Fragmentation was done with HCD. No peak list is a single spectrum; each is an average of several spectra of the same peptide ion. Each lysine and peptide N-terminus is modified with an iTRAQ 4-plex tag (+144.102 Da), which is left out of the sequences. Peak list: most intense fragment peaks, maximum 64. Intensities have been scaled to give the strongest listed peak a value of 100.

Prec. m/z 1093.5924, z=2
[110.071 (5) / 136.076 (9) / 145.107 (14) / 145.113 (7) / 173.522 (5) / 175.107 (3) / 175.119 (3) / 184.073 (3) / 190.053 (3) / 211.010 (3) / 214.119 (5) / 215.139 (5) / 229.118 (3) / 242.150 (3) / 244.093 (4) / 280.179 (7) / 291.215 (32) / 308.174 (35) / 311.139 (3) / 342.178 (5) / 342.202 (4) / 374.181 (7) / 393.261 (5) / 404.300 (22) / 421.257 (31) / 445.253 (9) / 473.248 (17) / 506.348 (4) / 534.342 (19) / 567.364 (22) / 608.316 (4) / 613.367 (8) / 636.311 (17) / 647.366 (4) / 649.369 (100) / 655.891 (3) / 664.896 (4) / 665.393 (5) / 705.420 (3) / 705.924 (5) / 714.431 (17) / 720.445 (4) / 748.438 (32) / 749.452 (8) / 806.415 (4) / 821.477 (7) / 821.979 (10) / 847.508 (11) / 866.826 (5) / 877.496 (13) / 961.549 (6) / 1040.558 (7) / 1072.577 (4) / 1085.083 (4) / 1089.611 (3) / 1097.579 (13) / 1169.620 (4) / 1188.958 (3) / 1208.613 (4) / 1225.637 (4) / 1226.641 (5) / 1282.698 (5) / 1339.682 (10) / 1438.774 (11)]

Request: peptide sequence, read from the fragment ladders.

Precursor m/z = 1093.5924, charge = 2+, neutral mass = 2185.170 Da.

Series: y; read from: C-terminus; start: water plus a proton (19.018):
y1 291.215: +272.197 = K(+144.10)
y2 404.300: +113.085 = L/I
y3 567.364: +163.064 = Y
y4 714.431: +147.067 = F
y5 877.496: +163.065 = Y
y6 1040.558: +163.062 = Y
y7 1097.579: +57.021 = G
y8 1225.637: +128.058 = Q
y9 1339.682: +114.045 = N
Remaining mass between the last y ion and MH+: 846.50 = an unresolved gap

b ladder, read from the N-terminal end, beginning with a proton (1.007):
b1 308.174: +307.167 = Y with the terminal +144.10
b2 421.257: +113.083 = L/I
b3 534.342: +113.085 = L/I
b4 649.369: +115.027 = D
b5 748.438: +99.069 = V
b6 847.508: +99.070 = V
b7 961.549: +114.041 = N
b8 1089.611: +128.062 = Q

This spectrum was matched to YILDVVNQGYYFYLK, which has a computed mass of 2185.170 Da. Caveat: nothing in these steps tells L from I.

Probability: 99%
Peaks accounted for: 291.215 y1, 404.300 y2, 567.364 y3, 714.431 y4, 877.496 y5, 1040.558 y6, 1097.579 y7, 1225.637 y8, 1339.682 y9, 308.174 b1, 421.257 b2, 534.342 b3, 649.369 b4, 748.438 b5, 847.508 b6, 961.549 b7, 1089.611 b8, 1208.613 y8-NH3, 1072.577 b8-NH3, 280.179 a1, 393.261 a2, 506.348 a3, 720.445 a5, 1085.083 precursor-NH3++, 214.119 int. VN, 229.118 int. LD, 311.139 int. YF, 342.178 int. VNQ, 342.202 int. ILD, 136.076 Y immonium, 145.107 cleaved tag, 749.452 b5 isotope, 1226.641 y8 isotope